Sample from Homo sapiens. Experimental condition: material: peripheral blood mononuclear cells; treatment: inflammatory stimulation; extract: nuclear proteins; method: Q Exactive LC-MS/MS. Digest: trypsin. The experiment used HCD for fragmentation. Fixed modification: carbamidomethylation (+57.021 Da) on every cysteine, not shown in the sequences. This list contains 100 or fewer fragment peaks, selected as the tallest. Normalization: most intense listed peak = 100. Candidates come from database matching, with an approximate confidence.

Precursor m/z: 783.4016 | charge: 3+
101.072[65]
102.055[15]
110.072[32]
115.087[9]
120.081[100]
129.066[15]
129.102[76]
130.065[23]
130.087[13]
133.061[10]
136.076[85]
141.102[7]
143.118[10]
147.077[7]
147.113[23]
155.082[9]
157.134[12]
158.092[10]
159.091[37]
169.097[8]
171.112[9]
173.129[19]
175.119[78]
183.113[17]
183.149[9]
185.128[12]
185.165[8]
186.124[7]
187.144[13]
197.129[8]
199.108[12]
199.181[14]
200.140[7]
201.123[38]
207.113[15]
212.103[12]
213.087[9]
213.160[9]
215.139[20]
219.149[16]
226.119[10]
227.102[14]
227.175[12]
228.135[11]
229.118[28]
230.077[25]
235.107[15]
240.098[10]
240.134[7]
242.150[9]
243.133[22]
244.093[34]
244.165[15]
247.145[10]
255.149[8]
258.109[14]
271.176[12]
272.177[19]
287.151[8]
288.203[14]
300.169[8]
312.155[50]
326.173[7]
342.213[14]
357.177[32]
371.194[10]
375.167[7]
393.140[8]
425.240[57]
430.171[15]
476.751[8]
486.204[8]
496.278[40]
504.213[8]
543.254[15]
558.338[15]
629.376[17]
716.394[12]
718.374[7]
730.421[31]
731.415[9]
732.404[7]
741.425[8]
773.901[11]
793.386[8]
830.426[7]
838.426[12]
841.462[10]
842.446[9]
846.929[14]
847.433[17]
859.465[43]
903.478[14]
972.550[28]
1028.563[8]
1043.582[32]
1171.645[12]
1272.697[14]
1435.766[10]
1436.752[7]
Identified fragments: 101.072 = immonium Q | 102.055 = immonium E | 129.102 = y_1-H2O+ | 130.087 = y_1-NH3+ | 136.076 = immonium Y | 147.113 = y_1+ | 159.091 = immonium W | 201.123 = a_2+ | 229.118 = b_2+ | 244.165 = y_2+ | 357.177 = b_3+ | 371.194 = internal LEQ | 430.171 = internal DQW | 543.254 = b_4+ | 558.338 = y_5+ | 629.376 = y_6+ | 718.374 = y_13++ | 730.421 = y_7+ | 773.901 = y_14-NH3++ | 838.426 = y_15-NH3++ | 841.462 = y_8-H2O+ | 842.446 = y_8-NH3+ | 846.929 = y_15++ | 847.433 = y_15++ M+1 | 859.465 = y_8+ | 903.478 = y_16++ | 972.550 = y_9+ | 1043.582 = y_10+ | 1171.645 = y_11+ | 1272.697 = y_12+ | 1435.766 = y_13+
Peptide candidates:
#1 IDQWLEQYTQAIETAGRTPK | 99%
Modifications: none
Formula: C104H162N28O34
Matched intensity: 41%
Bond coverage: 15 of 19
Measured neutral mass: 2347.183 Da
Residues whose order the peaks leave open: I1-D2, E6-Q7, G16-T18